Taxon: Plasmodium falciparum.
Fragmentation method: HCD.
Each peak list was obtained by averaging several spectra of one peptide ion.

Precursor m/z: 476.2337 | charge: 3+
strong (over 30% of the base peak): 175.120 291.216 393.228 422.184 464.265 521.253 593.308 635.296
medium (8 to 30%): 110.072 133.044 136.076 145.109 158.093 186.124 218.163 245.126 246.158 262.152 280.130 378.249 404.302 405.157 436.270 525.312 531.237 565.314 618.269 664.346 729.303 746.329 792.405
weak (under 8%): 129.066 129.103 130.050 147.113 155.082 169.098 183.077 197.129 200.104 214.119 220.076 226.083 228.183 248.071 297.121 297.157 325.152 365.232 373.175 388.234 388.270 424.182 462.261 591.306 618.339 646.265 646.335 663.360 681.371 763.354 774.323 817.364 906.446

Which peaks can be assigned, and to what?
175.120 y(1); 262.152 y(2); 422.184 y(3); 521.253 y(4); 635.296 y(5); 763.354 y(6); 246.158 b(1); 393.228 b(2); 464.265 b(3); 593.308 b(4); 664.346 b(5); 792.405 b(6); 906.446 b(7); 158.093 y(1)-NH3; 245.126 y(2)-NH3; 405.157 y(3)-NH3; 618.269 y(5)-NH3; 746.329 y(6)-NH3; 373.175 y(6)-H2O++; 817.364 y(7)-NH3; 646.335 b(5)-H2O; 218.163 a(1); 365.232 a(2); 436.270 a(3); 565.314 a(4); 186.124 int(NV-CO); 200.104 int(AQ); 214.119 int(NV); 220.076 int(C[Carbamidomethyl]S-CO); 248.071 int(C[Carbamidomethyl]S); 133.044 C(cam) immonium; 145.109 intact tag

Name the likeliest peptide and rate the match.
[iTRAQ4plex]-TFAEAQNVC[Carbamidomethyl]SR [high]

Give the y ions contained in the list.
y1, y2, y3, y4, y5 and y6.